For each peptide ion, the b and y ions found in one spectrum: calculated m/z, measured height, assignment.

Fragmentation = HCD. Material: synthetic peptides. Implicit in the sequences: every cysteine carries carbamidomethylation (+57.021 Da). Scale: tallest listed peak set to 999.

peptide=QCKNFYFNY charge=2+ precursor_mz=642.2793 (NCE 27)
182.081   579 [y1]
289.096   158 [b2]
296.124   999 [y2]
417.191   53 [b3]
421.187   92 [b6²⁺]
443.193   263 [y3]
494.721   105 [b7²⁺]
531.234   53 [b4]
551.742   184 [b8²⁺]
578.250   26 [y8²⁺]
606.256   53 [y4]
678.303   158 [b5]
753.324   26 [y5]
841.366   289 [b6]
988.435   289 [b7]
995.462   197 [y7]
1102.477   66 [b8]
1155.493   79 [y8]

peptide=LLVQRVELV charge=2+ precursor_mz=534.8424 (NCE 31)
118.086   80 [y1]
227.175   450 [b2]
231.170   180 [y2]
326.244   30 [b3]
419.761   120 [b7²⁺]
421.758   30 [y7²⁺]
476.303   30 [b8²⁺]
610.404   40 [b5]
615.382   90 [y5]
709.472   60 [b6]
743.441   360 [y6]
838.515   470 [b7]
842.509   999 [y7]
951.599   120 [b8]
955.594   150 [y8]

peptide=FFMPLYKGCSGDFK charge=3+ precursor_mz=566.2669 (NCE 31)
147.113   90 [y1]
294.181   390 [y2]
295.144   589 [b2]
426.185   20 [b3]
449.708   30 [y8²⁺]
466.230   10 [y4]
531.240   100 [y9²⁺]
553.262   30 [y5]
587.782   90 [y10²⁺]
636.308   999 [y11²⁺]
701.828   340 [y12²⁺]
713.292   20 [y6]
770.314   230 [y7]
775.363   50 [y13²⁺]
898.409   140 [y8]
1061.472   180 [y9]
1174.556   50 [y10]
1271.609   40 [y11]

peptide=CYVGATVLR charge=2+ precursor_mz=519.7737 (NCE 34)
175.119   120 [y1]
288.203   20 [y2]
324.101   330 [b2]
387.271   30 [y3]
423.170   90 [b3]
488.319   80 [y4]
559.356   100 [y5]
616.378   999 [y6]
715.446   969 [y7]
878.509   110 [y8]

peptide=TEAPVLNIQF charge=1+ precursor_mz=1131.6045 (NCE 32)
166.086   70 [y1]
231.098   500 [b2]
294.145   619 [y2]
302.135   999 [b3]
399.187   629 [b4]
407.229   549 [y3]
498.256   739 [b5]
521.272   60 [y4]
611.340   629 [b6]
634.356   90 [y5]
725.383   509 [b7]
830.477   280 [y7]
838.467   470 [b8]
901.514   70 [y8]

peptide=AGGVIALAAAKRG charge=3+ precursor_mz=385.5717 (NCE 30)
129.066   280 [b2]
186.087   160 [b3]
216.140   10 [y4²⁺]
232.140   40 [y2]
251.658   50 [y5²⁺]
285.156   170 [b4]
287.177   170 [y6²⁺]
343.719   290 [y7²⁺]
360.235   80 [y3]
379.238   400 [y8²⁺]
398.240   150 [b5]
431.272   220 [y4]
435.780   370 [y9²⁺]
469.277   50 [b6]
502.310   549 [y5]
513.825   50 [y11²⁺]
542.335   110 [y12²⁺]
573.347   999 [y6]
582.361   20 [b7]
686.431   659 [y7]
757.468   749 [y8]
870.552   140 [y9]

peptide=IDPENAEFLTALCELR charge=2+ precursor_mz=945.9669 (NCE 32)
175.119   140 [y1]
229.118   80 [b2]
288.203   190 [y2]
326.171   20 [b3]
417.246   80 [y3]
455.214   40 [b4]
569.257   40 [b5]
577.276   300 [y4]
640.294   110 [b6]
690.360   290 [y5]
761.397   470 [y6]
769.336   80 [b7]
783.385   10 [y13²⁺]
831.911   260 [y14²⁺]
862.445   999 [y7]
916.405   70 [b8]
975.529   749 [y8]
1029.489   20 [b9]
1122.598   969 [y9]
1251.640   719 [y10]
1322.677   360 [y11]
1436.720   380 [y12]
1565.763   90 [y13]
1662.816   70 [y14]

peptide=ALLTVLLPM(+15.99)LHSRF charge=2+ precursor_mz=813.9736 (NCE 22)
166.086   30 [y1]
185.128   50 [b2]
298.213   40 [b3]
322.187   20 [y2]
399.260   90 [b4]
409.219   40 [y3]
498.329   160 [b5]
508.771   20 [y8²⁺]
546.278   40 [y4]
565.313   20 [y9²⁺]
611.413   300 [b6]
614.847   40 [y10²⁺]
665.371   170 [y11²⁺]
721.913   140 [y12²⁺]
724.497   200 [b7]
731.434   90 [b13²⁺]
903.451   999 [y7]
1016.535   320 [y8]
1129.619   340 [y9]
1218.728   40 [b11]
1228.687   80 [y10]
1329.735   60 [y11]

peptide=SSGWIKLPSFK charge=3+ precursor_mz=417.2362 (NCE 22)
147.113   30 [y1]
175.071   180 [b2]
239.637   70 [y4²⁺]
294.181   20 [y2]
296.179   20 [y5²⁺]
330.179   10 [b6²⁺]
381.213   20 [y3]
386.721   10 [b7²⁺]
416.768   150 [y7²⁺]
418.172   30 [b4]
478.266   260 [y4]
509.808   80 [y8²⁺]
531.256   40 [b5]
538.319   999 [y9²⁺]
581.835   709 [y10²⁺]
591.350   90 [y5]
659.351   20 [b6]
719.445   80 [y6]
772.435   20 [b7]
832.529   50 [y7]

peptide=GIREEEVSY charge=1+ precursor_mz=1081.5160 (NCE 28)
327.214   410 [b3]
456.257   320 [b4]
585.299   659 [b5]
714.342   999 [b6]
813.410   460 [b7]
900.442   799 [b8]

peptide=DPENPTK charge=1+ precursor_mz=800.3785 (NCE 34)
147.113   120 [y1]
213.087   140 [b2]
248.160   160 [y2]
342.130   210 [b3]
345.213   999 [y3]
456.173   240 [b4]
459.256   380 [y4]
553.225   30 [b5]
588.299   60 [y5]
654.273   30 [b6]
685.352   879 [y6]

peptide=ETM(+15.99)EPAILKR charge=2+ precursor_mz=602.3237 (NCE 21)
175.119   180 [y1]
231.098   70 [b2]
303.214   120 [y2]
378.133   100 [b3]
413.761   50 [y7²⁺]
416.298   200 [y3]
487.279   529 [y8²⁺]
507.176   280 [b4]
529.382   90 [y4]
537.802   370 [y9²⁺]
600.419   60 [y5]
697.472   999 [y6]
788.349   100 [b7]
826.515   310 [y7]
973.550   200 [y8]

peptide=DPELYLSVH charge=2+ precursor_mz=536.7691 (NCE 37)
156.077   999 [y1]
213.087   260 [b2]
255.145   190 [y2]
342.130   440 [b3]
342.177   240 [y3]
455.261   150 [y4]
479.256   20 [y8²⁺]
618.325   150 [y5]
731.409   70 [y6]
860.451   40 [y7]